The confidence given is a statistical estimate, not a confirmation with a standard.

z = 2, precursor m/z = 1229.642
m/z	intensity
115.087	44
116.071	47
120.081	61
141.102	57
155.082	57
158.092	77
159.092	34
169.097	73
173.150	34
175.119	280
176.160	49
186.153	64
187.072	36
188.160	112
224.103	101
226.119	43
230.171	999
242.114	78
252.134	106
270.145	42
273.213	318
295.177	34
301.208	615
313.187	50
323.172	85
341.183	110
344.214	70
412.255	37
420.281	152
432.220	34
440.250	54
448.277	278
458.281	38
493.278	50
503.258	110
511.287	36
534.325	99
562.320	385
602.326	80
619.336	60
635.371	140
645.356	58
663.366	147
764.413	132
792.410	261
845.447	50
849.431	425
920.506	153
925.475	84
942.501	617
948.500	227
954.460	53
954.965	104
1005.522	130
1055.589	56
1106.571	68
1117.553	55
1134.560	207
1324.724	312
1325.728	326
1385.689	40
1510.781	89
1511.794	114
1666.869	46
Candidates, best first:
  (tmt)-AFNTEGVGEPATIPGSVVAQER (prob. 99%)
PTMs: a TMT 6/10/11-plex tag on the N-terminus
Molecular formula: C104[13C]4H173N28[15N]O36
Bond coverage: 16 of 21
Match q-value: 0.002
Source protein: Titin (Ttn, A2ASS6)
Location: 26869-26890
Organism: Mus musculus
Observed mass: 2457.269 Da
Cleavage: one end was not made by the enzyme
Order not shown by the fragments: P10-T12, G15-V17, Q20-E21
Peak assignments: 120.081 imm F; 141.102 internal PA-CO; 155.082 internal PG; 158.092 y1-NH3; 169.097 internal PA; 175.119 y1; 187.072 internal EG; 224.103 internal PGS-H2O; 230.171 whole tag; 242.114 internal PGS; 252.134 internal PAT-H2O; 270.145 internal PAT; 273.213 a1; 301.208 b1; 341.183 internal PGSV; 420.281 a2; 432.220 y3; 440.250 internal PGSVV; 448.277 b2; 503.258 y4; 511.287 internal PGSVVA; 534.325 a3; 562.320 b3; 602.326 y5; 635.371 a4; 645.356 b4-H2O; 663.366 b4; 764.413 a5; 792.410 b5; 845.447 y8; 849.431 b6; 920.506 a7; 925.475 y9-NH3; 942.501 y9; 948.500 b7; 1005.522 b8; 1055.589 y10; 1106.571 a9; 1134.560 b9; 1324.724 y13; 1325.728 y13 M+1; 1385.689 b12-H2O; 1510.781 y15; 1511.794 y15 M+1; 1666.869 y17

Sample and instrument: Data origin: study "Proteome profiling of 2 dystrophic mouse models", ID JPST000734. Taxonomy: Mus musculus. Proteins were digested with trypsin. MS2 spectra: HCD, acquired on Q Exactive.